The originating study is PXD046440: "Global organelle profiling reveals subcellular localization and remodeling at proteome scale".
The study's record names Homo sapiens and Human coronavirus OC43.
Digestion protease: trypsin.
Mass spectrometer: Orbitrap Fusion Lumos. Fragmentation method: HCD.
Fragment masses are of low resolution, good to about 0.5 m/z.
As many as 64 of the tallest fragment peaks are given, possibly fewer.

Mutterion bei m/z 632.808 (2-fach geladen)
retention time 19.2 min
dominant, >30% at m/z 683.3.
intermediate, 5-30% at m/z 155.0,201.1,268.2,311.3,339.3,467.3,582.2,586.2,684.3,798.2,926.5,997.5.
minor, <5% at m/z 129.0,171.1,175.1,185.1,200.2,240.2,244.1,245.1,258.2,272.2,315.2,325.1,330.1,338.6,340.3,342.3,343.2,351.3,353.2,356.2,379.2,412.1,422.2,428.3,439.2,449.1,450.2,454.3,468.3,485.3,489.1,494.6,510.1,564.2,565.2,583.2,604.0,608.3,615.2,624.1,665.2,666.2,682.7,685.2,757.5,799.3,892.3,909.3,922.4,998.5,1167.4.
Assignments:
m/z 155.0: b2+
m/z 240.2: a3+
m/z 268.2: b3+
m/z 272.2: y2+
m/z 311.3: a4+
m/z 339.3: b4+
m/z 342.3: y6++
m/z 467.3: b5+
m/z 468.3: b5+ M+1
m/z 489.1: y4+
m/z 565.2: b6-NH3+
m/z 582.2: b6+
m/z 583.2: b6+ M+1
m/z 586.2: y5+
m/z 666.2: y6-NH3+
m/z 683.3: y6+
m/z 684.3: y6+ M+1
m/z 798.2: y7+
m/z 799.3: y7+ M+1
m/z 909.3: y8-NH3+
m/z 926.5: y8+
m/z 997.5: y9+
m/z 998.5: y9+ M+1
m/z 1167.4: y11+
Peptide call: PGLAQDPPGC[Carbamidomethyl]PR, 0.99
Modifications: carbamidomethylation on C10 | Calculated monoisotopic mass: 1263.6030 Da | Intensity explained: 77% | Bonds covered: 9 of 11 | From protein: Tyrosine-protein phosphatase non-receptor type 21 (PTPN21, Q16825) | Position in protein: 737-748 | Measured neutral mass: 1263.601 Da